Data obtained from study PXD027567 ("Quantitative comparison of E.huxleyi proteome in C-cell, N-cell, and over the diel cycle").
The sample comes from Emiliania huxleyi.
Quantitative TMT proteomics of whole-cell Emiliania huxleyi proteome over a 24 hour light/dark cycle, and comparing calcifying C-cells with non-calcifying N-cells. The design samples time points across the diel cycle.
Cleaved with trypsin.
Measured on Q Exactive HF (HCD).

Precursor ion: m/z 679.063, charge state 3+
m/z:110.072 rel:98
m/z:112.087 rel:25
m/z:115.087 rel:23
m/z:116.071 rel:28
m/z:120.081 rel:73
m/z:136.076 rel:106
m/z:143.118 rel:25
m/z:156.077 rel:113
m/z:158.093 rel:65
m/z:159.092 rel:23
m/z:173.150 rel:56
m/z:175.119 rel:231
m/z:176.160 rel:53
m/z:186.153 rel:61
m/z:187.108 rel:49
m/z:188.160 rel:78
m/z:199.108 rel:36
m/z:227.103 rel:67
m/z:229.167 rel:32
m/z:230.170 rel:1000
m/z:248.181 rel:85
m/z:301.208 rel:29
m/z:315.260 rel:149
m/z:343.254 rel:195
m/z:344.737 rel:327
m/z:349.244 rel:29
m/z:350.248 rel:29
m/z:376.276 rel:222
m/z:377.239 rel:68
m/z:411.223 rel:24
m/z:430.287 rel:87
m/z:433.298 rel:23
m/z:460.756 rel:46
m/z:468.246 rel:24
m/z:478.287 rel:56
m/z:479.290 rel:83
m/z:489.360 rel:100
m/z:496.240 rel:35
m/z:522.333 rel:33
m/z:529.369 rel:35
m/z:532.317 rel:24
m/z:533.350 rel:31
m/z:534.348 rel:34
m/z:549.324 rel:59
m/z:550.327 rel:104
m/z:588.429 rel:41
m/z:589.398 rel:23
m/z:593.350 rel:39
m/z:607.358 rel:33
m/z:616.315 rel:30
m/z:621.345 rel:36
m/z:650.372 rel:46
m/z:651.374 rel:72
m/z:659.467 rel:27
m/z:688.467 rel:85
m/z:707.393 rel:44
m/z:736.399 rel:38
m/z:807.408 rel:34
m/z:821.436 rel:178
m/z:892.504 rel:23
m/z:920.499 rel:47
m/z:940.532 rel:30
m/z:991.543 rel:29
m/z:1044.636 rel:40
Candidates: {"[+229.1629]-LSYGGNVAAAVDVGK[+229.1629]R": "high, 99%"}
Formula: C84[13C]8H153N23[15N]2O26
Monoisotopic mass: 2034.1628 Da
Intensity explained: 54%
Bonds covered: 11 of 15
From protein: Large ribosomal subunit protein uL18c (EMIHUDRAFT_434457, R1D3R4)
Species: Emiliania huxleyi
Measured neutral mass: 2034.167 Da
Fragment matches:
175.12  y1
589.40  y3
688.47  y4
344.74  y4²⁺
1044.64  y8
343.25  b1
430.29  b2
593.35  b3
650.37  b4
707.39  b5
821.44  b6
920.50  b7
991.54  b8
158.09  y1-NH3
315.26  a1
892.50  a7
112.09  imm R-NH3
136.08  imm Y
230.17  cleaved tag